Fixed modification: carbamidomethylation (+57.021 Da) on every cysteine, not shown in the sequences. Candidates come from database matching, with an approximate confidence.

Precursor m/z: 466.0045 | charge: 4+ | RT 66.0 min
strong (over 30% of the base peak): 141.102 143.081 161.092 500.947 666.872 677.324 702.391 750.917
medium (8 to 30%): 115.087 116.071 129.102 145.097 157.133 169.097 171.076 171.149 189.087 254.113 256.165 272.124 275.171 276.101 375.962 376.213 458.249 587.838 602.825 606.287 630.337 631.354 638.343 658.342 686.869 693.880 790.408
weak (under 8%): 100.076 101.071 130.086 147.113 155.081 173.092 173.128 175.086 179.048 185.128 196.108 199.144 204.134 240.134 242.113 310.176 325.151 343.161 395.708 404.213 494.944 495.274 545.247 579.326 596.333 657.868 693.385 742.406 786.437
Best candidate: TSTAPAASPNVRRLEYK
Estimated probability: 0.99
Calculated monoisotopic mass: 1859.9854 Da
Share of listed intensity explained: 62%
Backbone bonds with an ion: 9 of 16
From protein: Pyruvate carboxylase, mitochondrial (PC, P11498)
Protein positions: 19-35
Taxon: Homo sapiens
Neutral mass: 1859.989 Da
Fragment annotation: 702.39 (y12^2+), 500.95 (y13^3+), 666.87 (y11^2+), 750.92 (y13^2+), 161.09 (a2), 141.10 (internal-AP-CO), 143.08 (internal-AA), 169.10 (internal-AP), 189.09 (b2), 145.10 (internal-TA-CO), 272.12 (b3-H2O), 171.08 (b2-H2O), 631.35 (y10^2+), 115.09 (internal-AA-CO), 587.84 (y9^2+), 693.88 (y12-NH3^2+), 129.10 (y1-H2O), 173.09 (internal-TA), 343.16 (b4-H2O), 147.11 (y1), 310.18 (y2), 742.41 (y13-NH3^2+), 579.33 (y9-NH3^2+), 240.13 (internal-APA), 155.08 (internal-TA-H2O), 657.87 (y11-H2O^2+), 130.09 (y1-NH3), 693.39 (y12-H2O^2+), 786.44 (y14^2+)

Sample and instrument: Derived from Homo sapiens. Enzymatic digestion was performed using trypsin. The fragmentation method was HCD.